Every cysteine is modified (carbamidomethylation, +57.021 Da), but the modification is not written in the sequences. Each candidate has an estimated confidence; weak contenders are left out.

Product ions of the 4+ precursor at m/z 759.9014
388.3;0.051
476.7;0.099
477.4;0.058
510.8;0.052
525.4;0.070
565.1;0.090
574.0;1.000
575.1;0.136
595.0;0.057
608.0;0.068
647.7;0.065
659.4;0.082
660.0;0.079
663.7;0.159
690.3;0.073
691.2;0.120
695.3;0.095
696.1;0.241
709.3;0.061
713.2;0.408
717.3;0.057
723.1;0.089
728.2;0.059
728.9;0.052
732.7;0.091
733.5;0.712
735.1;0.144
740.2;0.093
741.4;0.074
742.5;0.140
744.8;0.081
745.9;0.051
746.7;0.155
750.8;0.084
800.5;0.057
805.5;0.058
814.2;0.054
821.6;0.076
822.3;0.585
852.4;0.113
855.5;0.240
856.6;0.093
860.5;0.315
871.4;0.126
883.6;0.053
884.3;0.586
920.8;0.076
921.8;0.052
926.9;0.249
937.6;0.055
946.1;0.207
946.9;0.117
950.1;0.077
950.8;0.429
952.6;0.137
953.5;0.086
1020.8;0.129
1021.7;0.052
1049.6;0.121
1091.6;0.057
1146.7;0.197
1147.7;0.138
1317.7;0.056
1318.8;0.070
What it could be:
* TSAQADPEAPEKPDKVLLPPPPADKPAEK	99%
Mods: none
Elemental formula: C135H218N34O45
Calculated monoisotopic mass: 3035.5815 Da
Precursor error: -1.7 ppm
Source protein: PDZ domain-containing protein 8 (Pdzd8, B9EJ80)
Location: 599-627
Neutral mass: 3035.576 Da
Termini: one end was not made by the enzyme
Order taken from the database: T1-A3, D6-E8, P10-L18, P22-K29
Peak identities:
388.3;0.051 (b4)
476.7;0.099 (unknown)
477.4;0.058 (unknown)
510.8;0.052 (unknown)
525.4;0.070 (y10^2+)
565.1;0.090 (unknown)
574.0;1.000 (y11^2+)
575.1;0.136 (unknown)
595.0;0.057 (unknown)
608.0;0.068 (unknown)
647.7;0.065 (unknown)
659.4;0.082 (unknown)
660.0;0.079 (unknown)
663.7;0.159 (b19^3+)
690.3;0.073 (unknown)
691.2;0.120 (unknown)
695.3;0.095 (unknown)
696.1;0.241 (b20^3+)
709.3;0.061 (unknown)
713.2;0.408 (unknown)
717.3;0.057 (unknown)
723.1;0.089 (y20^3+)
728.2;0.059 (unknown)
728.9;0.052 (unknown)
732.7;0.091 (unknown)
733.5;0.712 (unknown)
735.1;0.144 (unknown)
740.2;0.093 (unknown)
741.4;0.074 (unknown)
742.5;0.140 (unknown)
744.8;0.081 (unknown)
745.9;0.051 (unknown)
746.7;0.155 (y21^3+)
750.8;0.084 (unknown)
800.5;0.057 (unknown)
805.5;0.058 (unknown)
814.2;0.054 (unknown)
821.6;0.076 (unknown)
822.3;0.585 (unknown)
852.4;0.113 (unknown)
855.5;0.240 (y8)
856.6;0.093 (y8 iso1)
860.5;0.315 (y24^3+)
871.4;0.126 (b9)
883.6;0.053 (unknown)
884.3;0.586 (y25^3+)
920.8;0.076 (unknown)
921.8;0.052 (unknown)
926.9;0.249 (y26^3+)
937.6;0.055 (unknown)
946.1;0.207 (b18^2+)
946.9;0.117 (unknown)
950.1;0.077 (unknown)
950.8;0.429 (unknown)
952.6;0.137 (y9)
953.5;0.086 (y9 iso1)
1020.8;0.129 (unknown)
1021.7;0.052 (unknown)
1049.6;0.121 (y10)
1091.6;0.057 (b21^2+)
1146.7;0.197 (y11)
1147.7;0.138 (y11 iso1)
1317.7;0.056 (unknown)
1318.8;0.070 (unknown)

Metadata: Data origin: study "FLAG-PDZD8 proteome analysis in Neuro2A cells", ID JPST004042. Sampled organism(s): Mus musculus. Protein digestion was performed with trypsin. Measurements were performed with LTQ Orbitrap as the instrument. MS2 resolution: low (0.5 m/z tolerance).